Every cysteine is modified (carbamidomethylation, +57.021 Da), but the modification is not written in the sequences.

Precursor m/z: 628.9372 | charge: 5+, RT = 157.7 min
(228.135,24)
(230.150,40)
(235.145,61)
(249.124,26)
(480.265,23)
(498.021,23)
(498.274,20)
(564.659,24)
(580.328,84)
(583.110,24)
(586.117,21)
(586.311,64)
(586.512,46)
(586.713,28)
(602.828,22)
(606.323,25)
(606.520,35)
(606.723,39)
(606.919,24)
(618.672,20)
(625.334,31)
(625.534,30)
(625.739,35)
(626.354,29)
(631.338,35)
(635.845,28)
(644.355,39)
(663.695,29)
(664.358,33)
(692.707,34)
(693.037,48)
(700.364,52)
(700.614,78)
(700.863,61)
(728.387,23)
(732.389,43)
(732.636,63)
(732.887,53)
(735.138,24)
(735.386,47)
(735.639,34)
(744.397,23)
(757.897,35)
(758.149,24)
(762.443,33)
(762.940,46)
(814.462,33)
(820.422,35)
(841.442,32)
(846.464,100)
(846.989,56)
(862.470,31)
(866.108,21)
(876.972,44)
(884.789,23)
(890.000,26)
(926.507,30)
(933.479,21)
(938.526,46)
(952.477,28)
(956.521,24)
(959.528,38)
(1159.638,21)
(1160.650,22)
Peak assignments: 959.53 (y9); 480.27 (y9^2); 1159.64 (y11); 580.33 (y11^2); 644.36 (y12^2); 820.42 (y15^2); 876.97 (y16^2); 926.51 (y17^2); 663.70 (y18^3); 692.71 (y19^3); 841.44 (y23^3); 933.48 (y25^3); 606.32 (y27^5); 952.48 (b8); 635.85 (y12-NH3^2); 625.33 (p-H2O^5); 625.53 (p-NH3^5); 606.52 (y27^5 iso1); 606.72 (y27^5 iso2); 606.92 (y27^5 iso3); 625.74 (p-NH3^5 iso1); 693.04 (y19^3 iso1); 1160.65 (y11 iso1)
Candidate: ITKFEN(+0.98)AFLSHVISQHQSLLGNIRSDGK - 0.75

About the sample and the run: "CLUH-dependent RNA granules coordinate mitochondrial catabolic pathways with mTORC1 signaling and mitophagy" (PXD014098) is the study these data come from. Sample source (organism): Mus musculus. The study asks how the mRNA-binding protein CLUH organises mitochondrial metabolism in liver cells in response to nutrients. Label-free proteomics compared primary hepatocytes from liver-specific Cluh knockout mice and wild-type littermates, under basal glucose-rich medium and after 2 h of HBSS starvation. Experimental condition: material: primary hepatocytes; genotype: liver-specific Cluh knockout. Digested with trypsin. Measured on Q Exactive (HCD).